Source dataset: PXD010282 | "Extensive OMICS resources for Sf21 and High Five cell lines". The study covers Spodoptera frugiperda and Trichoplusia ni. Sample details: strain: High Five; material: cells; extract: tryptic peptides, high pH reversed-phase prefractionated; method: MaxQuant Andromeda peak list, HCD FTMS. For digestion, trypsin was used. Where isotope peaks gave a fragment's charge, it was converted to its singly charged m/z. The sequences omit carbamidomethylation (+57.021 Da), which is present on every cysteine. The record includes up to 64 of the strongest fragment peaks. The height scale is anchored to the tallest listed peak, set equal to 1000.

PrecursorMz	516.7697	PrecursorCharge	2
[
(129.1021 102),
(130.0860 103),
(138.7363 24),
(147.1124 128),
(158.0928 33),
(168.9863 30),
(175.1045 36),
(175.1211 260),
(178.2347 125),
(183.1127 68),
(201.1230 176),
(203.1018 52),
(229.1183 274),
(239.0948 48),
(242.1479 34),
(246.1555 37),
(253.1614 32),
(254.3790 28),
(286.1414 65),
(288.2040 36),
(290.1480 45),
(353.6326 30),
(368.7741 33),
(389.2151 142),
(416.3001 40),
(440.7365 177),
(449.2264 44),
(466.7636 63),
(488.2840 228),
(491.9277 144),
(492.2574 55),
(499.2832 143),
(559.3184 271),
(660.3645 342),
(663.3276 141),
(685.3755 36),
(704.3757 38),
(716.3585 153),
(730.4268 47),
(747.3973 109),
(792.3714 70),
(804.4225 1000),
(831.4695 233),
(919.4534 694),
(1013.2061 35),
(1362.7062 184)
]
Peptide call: LDGSTAVVDR
Estimated confidence: confident
Formula: C42H73N13O17; Monoisotopic mass: 1031.5247 Da; Error: +0.1 ppm; Cleavages seen: 9 of 9; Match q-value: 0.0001; Source protein: SWI/SNF-related matrix-associated actin-dependent regulator of chromatin subfamily A containing DEAD/H box 1 homolog (LOC113501741, A0A7E5WDG9); Protein's organism: Trichoplusia ni; Residues whose order the peaks leave open: none
Fragment matches: 804.4225 y8, 919.4534 y9, 660.3645 y6, 229.1183 b2, 559.3184 y5, 175.1211 y1, 488.2840 y4, 201.1230 a2, 389.2151 y3, 747.3973 y7, 286.1414 b3, 290.1480 y2, 158.0928 y1-17